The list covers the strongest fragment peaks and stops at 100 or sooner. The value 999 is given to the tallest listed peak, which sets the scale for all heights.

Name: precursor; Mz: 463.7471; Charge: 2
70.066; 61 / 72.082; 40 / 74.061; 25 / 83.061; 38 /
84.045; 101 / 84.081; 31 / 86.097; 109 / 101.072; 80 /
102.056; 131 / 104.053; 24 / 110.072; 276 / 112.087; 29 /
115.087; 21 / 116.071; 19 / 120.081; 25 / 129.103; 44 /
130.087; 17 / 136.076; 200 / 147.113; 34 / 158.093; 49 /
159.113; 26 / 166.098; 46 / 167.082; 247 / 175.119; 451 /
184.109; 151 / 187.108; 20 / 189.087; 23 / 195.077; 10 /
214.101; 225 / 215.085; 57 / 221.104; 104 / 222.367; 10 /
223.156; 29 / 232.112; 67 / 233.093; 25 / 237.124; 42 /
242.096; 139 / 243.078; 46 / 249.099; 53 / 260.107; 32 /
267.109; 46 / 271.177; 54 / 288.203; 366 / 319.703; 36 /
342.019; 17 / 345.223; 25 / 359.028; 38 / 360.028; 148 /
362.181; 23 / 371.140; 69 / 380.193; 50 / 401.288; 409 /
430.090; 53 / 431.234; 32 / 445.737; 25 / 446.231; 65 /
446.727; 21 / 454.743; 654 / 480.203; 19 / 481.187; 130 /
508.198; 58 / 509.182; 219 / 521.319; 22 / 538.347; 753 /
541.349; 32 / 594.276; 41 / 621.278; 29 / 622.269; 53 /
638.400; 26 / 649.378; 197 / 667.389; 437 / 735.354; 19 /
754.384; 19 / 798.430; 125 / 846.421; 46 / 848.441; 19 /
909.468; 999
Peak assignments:
imm. E-H2O: 84.05
imm. L/I: 86.10
a1: 101.07
imm. E: 102.06
imm. M: 104.05
imm. H: 110.07
imm. R-NH3: 112.09
y1-NH3: 158.09
y1: 175.12
a2: 232.11
b2-H2O: 242.10
b2-NH3: 243.08
EH-H2O internal: 249.10
b2: 260.11
EH internal: 267.11
y2-NH3: 271.18
y2: 288.20
EHI-H2O internal: 362.18
b3-H2O: 371.14
EHI internal: 380.19
y3: 401.29
precursor-H2O^2: 454.74
b4-H2O: 508.20
b4-NH3: 509.18
y4-NH3: 521.32
y4: 538.35
b5-H2O: 621.28
b5-NH3: 622.27
y5-H2O: 649.38
y5: 667.39
b6-NH3: 735.35
y6: 798.43
Candidates, best first:
  QMEHILR: 99%
PTMs: none | Formula: C39H67N13O11S | Calculated mass: 925.4804 Da | Precursor error: -0.8 ppm | Share of listed intensity explained: 61% | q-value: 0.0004 | Measured neutral mass: 925.480 Da | Cleavage: one end was not made by the enzyme | Order not fixed by the main ion series: none

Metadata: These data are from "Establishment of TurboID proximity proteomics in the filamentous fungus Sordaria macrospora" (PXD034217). The material is from Sordaria macrospora. The sample: material: mycelium; medium: Sordaria Westergaard's medium with 50 nM biotin and 40 mg/L arginine; time: 4 days growth; treatment: biotin boost 10 µM, 30 min; extract: biotin affinity purification (Strep-Tactin). enzyme=trypsin. The instrument was Q Exactive HF. Note that fragments of known charge are reported as if singly charged.